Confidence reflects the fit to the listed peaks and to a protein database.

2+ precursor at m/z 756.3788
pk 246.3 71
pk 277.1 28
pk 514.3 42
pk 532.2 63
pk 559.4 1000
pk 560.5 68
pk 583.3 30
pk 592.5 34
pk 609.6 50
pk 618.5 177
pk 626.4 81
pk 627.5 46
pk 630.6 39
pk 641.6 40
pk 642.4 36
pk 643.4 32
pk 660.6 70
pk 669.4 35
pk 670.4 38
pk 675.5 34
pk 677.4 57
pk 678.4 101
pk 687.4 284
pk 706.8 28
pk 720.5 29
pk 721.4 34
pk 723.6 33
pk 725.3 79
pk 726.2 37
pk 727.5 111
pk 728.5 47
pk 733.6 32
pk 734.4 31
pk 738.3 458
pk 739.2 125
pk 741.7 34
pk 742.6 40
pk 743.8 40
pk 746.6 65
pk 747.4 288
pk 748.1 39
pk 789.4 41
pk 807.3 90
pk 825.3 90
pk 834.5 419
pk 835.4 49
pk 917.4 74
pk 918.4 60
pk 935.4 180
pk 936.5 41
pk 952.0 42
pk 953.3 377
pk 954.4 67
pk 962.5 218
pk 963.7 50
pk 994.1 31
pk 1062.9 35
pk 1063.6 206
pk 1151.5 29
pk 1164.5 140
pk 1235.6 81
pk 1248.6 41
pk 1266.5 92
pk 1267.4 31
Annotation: 246.3 y2, 559.4 y5, 687.4 y6, 834.5 y7, 962.5 y8, 1063.6 y9, 1164.5 y10, 1235.6 y11, 618.5 y11²⁺, 277.1 b2, 678.4 b6, 825.3 b7, 953.3 b8, 1151.5 b10, 1266.5 b11, 669.4 y6-H2O, 670.4 y6-NH3, 807.3 b7-H2O, 935.4 b8-H2O, 1248.6 b11-H2O, 747.4 parent-H2O²⁺, 560.5 y5 M+1, 835.4 y7 M+1, 954.4 b8 M+1, 963.7 y8 M+1, 1267.4 b11 M+1
Candidates, best first:
* YLATTQFQPTDAR	0.99
Modifications: none
Formula: C67H102N18O22
Theoretical neutral mass: 1510.7416 Da
Share of listed intensity explained: 65%
Bonds covered: 9 of 12
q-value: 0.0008
Measured neutral mass: 1510.743 Da

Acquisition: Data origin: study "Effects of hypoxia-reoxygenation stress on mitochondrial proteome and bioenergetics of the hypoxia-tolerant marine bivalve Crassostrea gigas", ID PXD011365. The sample material stems from Magallana gigas. Protease: trypsin. Dissociation method: CID. Fragment tolerance: 0.5 m/z.